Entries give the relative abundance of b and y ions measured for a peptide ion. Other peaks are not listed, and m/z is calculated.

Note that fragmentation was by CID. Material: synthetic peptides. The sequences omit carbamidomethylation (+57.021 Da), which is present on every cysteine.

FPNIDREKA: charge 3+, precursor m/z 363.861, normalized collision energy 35
- 245.13; 3 b2+
- 252.15; 3 y4++
- 309.66; 1 y5++
- 423.23; 18 y7++
- 436.72; 2 b7++
- 471.75; 1 y8++
- 472.26; 100 b4+
- 500.76; 3 b8++

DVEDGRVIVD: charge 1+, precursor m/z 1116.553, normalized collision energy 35
- 658.39; 75 y6+
- 672.29; 8 b6+
- 771.36; 3 b7+
- 773.42; 15 y7+
- 884.45; 11 b8+
- 902.46; 2 y8+
- 983.52; 59 b9+
- 1001.53; 100 y9+

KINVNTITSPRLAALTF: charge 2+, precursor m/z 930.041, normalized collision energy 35
- 267.13; 2 y2+
- 356.23; 2 b3+
- 455.30; 10 b4+
- 522.29; 2 y5+
- 534.81; 4 b10++
- 538.81; 2 y10++
- 569.34; 6 b5+
- 635.38; 4 y6+
- 645.87; 2 y12++
- 669.40; 4 b12++
- 670.39; 9 b6+
- 704.92; 10 b13++
- 740.44; 27 b14++
- 752.43; 2 y14++
- 783.47; 41 b7+
- 791.48; 10 y7+
- 796.98; 70 b15++
- 809.45; 4 y15++
- 847.50; 84 b16++
- 865.99; 10 y16++
- 884.52; 21 b8+
- 888.53; 59 y8+
- 971.55; 20 b9+
- 975.56; 60 y9+
- 1068.60; 2 b10+
- 1076.61; 100 y10+
- 1189.69; 38 y11+
- 1224.71; 4 b11+
- 1290.74; 36 y12+
- 1337.79; 4 b12+
- 1404.78; 54 y13+
- 1408.83; 5 b13+
- 1479.86; 2 b14+
- 1503.85; 12 y14+
- 1592.95; 3 b15+
- 1617.90; 22 y15+
- 1730.98; 3 y16+

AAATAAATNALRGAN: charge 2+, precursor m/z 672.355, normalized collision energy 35
- 214.12; 2 b3+
- 261.12; 14 y3+
- 315.17; 3 b4+
- 358.20; 2 y7++
- 386.20; 8 b5+
- 417.22; 43 y4+
- 444.24; 2 y9++
- 457.24; 9 b6+
- 515.28; 11 y11++
- 528.28; 13 b7+
- 530.30; 15 y5+
- 542.30; 15 b12++
- 565.80; 11 y12++
- 570.81; 69 b13++
- 601.34; 37 y6+
- 606.33; 100 b14++
- 629.33; 13 b8+
- 636.84; 5 y14++
- 715.38; 23 y7+
- 743.37; 13 b9+
- 814.41; 13 b10+
- 816.43; 29 y8+
- 887.47; 20 y9+
- 927.49; 28 b11+
- 958.51; 19 y10+
- 1029.54; 9 y11+
- 1083.59; 67 b12+
- 1130.59; 2 y12+
- 1140.61; 2 b13+
- 1211.65; 8 b14+

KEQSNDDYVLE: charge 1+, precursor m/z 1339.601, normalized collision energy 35
- 587.28; 3 b5+
- 702.31; 21 b6+
- 817.33; 41 b7+
- 980.40; 23 b8+
- 1079.46; 80 b9+
- 1082.46; 3 y9+
- 1192.55; 100 b10+
- 1211.51; 2 y10+

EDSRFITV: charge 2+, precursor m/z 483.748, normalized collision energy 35
- 219.13; 100 y2+
- 245.08; 2 b2+
- 332.11; 2 b3+
- 361.71; 1 y6++
- 374.68; 1 b6++
- 425.21; 40 b7++
- 635.39; 4 y5+
- 722.42; 7 y6+
- 748.36; 54 b6+
- 849.41; 20 b7+

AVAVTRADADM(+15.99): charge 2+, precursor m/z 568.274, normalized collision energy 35
- 166.05; 5 y1+
- 171.11; 8 b2+
- 242.15; 21 b3+
- 281.08; 39 y2+
- 341.22; 20 b4+
- 352.12; 35 y3+
- 428.24; 2 b9++
- 442.27; 10 b5+
- 447.70; 8 y8++
- 467.14; 21 y4+
- 483.22; 66 y9++
- 485.75; 6 b10++
- 532.76; 11 y10++
- 538.18; 30 y5+
- 598.37; 30 b6+
- 669.40; 31 b7+
- 694.28; 26 y6+
- 784.43; 66 b8+
- 795.33; 100 y7+
- 855.47; 65 b9+
- 894.40; 32 y8+
- 965.44; 78 y9+
- 970.50; 46 b10+